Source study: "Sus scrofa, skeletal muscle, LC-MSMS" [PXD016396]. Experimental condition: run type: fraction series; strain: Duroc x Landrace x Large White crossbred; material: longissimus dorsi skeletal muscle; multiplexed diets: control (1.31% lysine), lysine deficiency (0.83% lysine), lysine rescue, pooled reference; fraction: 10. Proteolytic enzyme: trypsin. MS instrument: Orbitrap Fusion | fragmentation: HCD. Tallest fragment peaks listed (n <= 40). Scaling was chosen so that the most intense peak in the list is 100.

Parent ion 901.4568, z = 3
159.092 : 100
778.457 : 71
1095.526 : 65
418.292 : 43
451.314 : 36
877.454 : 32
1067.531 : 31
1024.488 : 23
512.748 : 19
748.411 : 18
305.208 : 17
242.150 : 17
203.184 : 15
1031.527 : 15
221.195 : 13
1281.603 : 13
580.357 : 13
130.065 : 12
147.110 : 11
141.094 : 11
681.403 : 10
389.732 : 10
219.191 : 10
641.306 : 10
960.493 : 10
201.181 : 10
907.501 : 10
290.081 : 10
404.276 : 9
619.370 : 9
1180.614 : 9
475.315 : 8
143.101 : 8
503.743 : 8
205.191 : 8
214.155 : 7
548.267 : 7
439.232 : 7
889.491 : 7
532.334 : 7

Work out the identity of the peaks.
451.314 y1
580.357 y2
681.403 y3
778.457 y4
389.732 y4(2+)
907.501 y5
1067.531 y6
1180.614 y7
418.292 b1
475.315 b2
532.334 b3
619.370 b4
748.411 b5
877.454 b6
1024.488 b7
1095.526 b8
1281.603 b9
889.491 y5-18
960.493 b7-64
1031.527 b8-64
214.155 int LQ-28
242.150 int LQ
290.081 int C[Carbamidomethyl]E
159.092 imm W

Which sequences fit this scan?
  [iTRAQ8plex]-IGGSEEM[Oxidation]AWLQIC[Carbamidomethyl]EPTEK[iTRAQ8plex] | 0.99

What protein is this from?
Myomesin 2 (MYOM2, A0A8D1E6J6), residues 1301 to 1318 (not unique: other genes encoding it, 1).

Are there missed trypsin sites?
None.

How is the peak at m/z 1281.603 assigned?
The annotation at m/z 1281.603 is b9, which stands for the first 9 residues (IGGSEEMAW), charge 1+.